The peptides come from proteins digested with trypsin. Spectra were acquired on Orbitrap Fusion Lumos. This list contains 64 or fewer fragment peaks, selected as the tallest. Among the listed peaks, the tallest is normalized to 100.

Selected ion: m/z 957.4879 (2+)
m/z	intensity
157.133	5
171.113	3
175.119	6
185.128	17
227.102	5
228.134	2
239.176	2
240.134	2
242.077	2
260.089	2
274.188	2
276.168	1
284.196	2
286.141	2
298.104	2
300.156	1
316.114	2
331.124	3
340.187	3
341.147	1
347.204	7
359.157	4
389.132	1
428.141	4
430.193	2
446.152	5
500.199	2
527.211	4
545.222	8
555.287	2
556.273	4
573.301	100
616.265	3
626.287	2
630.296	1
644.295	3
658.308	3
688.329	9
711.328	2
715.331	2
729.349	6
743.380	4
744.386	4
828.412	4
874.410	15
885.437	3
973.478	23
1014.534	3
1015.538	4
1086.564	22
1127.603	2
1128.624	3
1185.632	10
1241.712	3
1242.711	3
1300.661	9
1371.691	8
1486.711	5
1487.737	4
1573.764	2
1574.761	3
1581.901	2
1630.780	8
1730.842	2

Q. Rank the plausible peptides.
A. IAVGSDADVIVWDPEATR
Assignment confidence: firm, 99%

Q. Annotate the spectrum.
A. 157.133 a2, 171.113 int AV, 175.119 y1, 185.128 b2, 227.102 int PE, 228.134 int AVG, 242.077 int GSD-H2O, 260.089 int GSD, 276.168 y2, 284.196 b3, 286.141 int ADV, 331.124 int GSDA, 347.204 y3, 359.157 int VGSD, 389.132 int SDAD, 555.287 y5-H2O, 556.273 y5-NH3, 573.301 y5, 688.329 y6, 711.328 b8-H2O, 729.349 b8, 828.412 b9, 874.410 y7, 973.478 y8, 1086.564 y9, 1185.632 y10, 1300.661 y11, 1371.691 y12, 1486.711 y13, 1573.764 y14, 1574.761 y14 isotope, 1630.780 y15

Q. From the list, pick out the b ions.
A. b2, b3, b8 and b9.

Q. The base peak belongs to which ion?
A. m/z 573.301 is due to y5, that is, the last 5 residues (PEATR), charge 1+.

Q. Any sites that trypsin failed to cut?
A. Zero.